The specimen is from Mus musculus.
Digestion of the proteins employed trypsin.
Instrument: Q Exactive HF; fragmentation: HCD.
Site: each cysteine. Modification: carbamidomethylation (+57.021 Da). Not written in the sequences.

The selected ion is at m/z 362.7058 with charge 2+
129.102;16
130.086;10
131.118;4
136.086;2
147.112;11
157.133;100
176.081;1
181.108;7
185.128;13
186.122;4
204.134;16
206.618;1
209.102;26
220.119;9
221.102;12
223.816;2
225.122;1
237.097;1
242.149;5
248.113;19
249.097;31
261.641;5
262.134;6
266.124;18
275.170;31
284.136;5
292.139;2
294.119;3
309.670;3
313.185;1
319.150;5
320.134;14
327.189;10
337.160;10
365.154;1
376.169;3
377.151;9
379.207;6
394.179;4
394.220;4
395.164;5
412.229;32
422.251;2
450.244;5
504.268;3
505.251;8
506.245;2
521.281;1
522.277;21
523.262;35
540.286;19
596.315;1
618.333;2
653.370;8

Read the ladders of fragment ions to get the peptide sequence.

The precursor ion (m/z 362.7058, charge 2+) has a neutral mass of 723.397 Da.

y ladder (C-terminus first), start = water + proton (19.018):
y1 147.112: +128.094 = K
y2 204.134: +57.022 = G
y3 275.170: +71.036 = A
y4 412.229: +137.059 = H
y5 540.286: +128.057 = Q
y6 653.370: +113.084 = L/I
Taking the last y ion from MH+ leaves 71.03 = A

With a proton (1.007) as the starting point, the b ladder from the N-terminus reads:
b2 185.128: +184.121 = a gap that may be A + L/I (this step gives no order)
b3 313.185: +128.057 = Q
b4 450.244: +137.059 = H
b5 521.281: +71.037 = A
What is left from the last b ion to MH+ less water: 185.11 = a gap that may be G + K (this step gives no order)

The peptide ALQHAGK is the match, with a theoretical mass of 723.403 Da. These steps cannot tell L from I.

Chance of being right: 99%
Fragment matches: {"147.112": "y1", "204.134": "y2", "275.170": "y3", "412.229": "y4", "206.618": "y4++", "540.286": "y5", "653.370": "y6", "327.189": "y6++", "185.128": "b2", "313.185": "b3", "450.244": "b4", "521.281": "b5", "129.102": "y1-H2O", "130.086": "y1-NH3", "186.122": "y2-H2O", "394.220": "y4-H2O", "523.262": "y5-NH3", "262.134": "y5-NH3++", "157.133": "a2", "422.251": "a4", "181.108": "internal HA-CO", "209.102": "internal HA", "242.149": "internal LQ", "266.124": "internal QH", "337.160": "internal QHA", "379.207": "internal LQH", "394.179": "internal QHAG"}